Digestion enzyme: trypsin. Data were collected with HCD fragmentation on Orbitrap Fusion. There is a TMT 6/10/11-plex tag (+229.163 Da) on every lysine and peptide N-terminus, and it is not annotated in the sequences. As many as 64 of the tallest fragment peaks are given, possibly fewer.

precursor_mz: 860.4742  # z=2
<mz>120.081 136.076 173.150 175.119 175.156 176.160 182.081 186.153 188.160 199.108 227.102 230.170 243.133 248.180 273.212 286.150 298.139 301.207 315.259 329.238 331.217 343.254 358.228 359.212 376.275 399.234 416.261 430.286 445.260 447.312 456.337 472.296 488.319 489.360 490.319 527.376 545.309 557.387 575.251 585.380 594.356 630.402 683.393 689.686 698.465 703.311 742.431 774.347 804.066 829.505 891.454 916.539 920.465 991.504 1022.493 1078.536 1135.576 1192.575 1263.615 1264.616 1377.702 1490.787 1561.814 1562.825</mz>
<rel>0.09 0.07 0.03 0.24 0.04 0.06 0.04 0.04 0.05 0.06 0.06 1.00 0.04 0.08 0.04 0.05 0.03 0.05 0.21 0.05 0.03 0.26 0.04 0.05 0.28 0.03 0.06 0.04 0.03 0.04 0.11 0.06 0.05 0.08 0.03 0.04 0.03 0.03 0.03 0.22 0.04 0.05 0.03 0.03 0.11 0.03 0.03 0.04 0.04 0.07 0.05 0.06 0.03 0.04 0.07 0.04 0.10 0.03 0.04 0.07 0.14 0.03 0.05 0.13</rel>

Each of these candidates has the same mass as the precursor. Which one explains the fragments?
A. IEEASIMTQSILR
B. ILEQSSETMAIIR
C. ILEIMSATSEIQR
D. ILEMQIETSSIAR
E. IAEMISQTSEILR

Best fit: C
Number of matched b and y ions: 6 for A, 7 for B, 14 for C, 7 for D and 3 for E.

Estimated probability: 90%
What each peak is:
175.119 → y(1)
230.170 → intact tag
286.150 → y(2)-NH3
315.259 → a(1)
343.254 → b(1)
399.234 → y(3)-NH3
416.261 → y(3)
456.337 → b(2)
545.309 → y(4)
557.387 → a(3)
585.380 → b(3)
698.465 → b(4)
829.505 → b(5)
891.454 → y(8)
916.539 → b(6)
1022.493 → y(9)
1135.576 → y(10)
1264.616 → y(11)
1377.702 → y(12)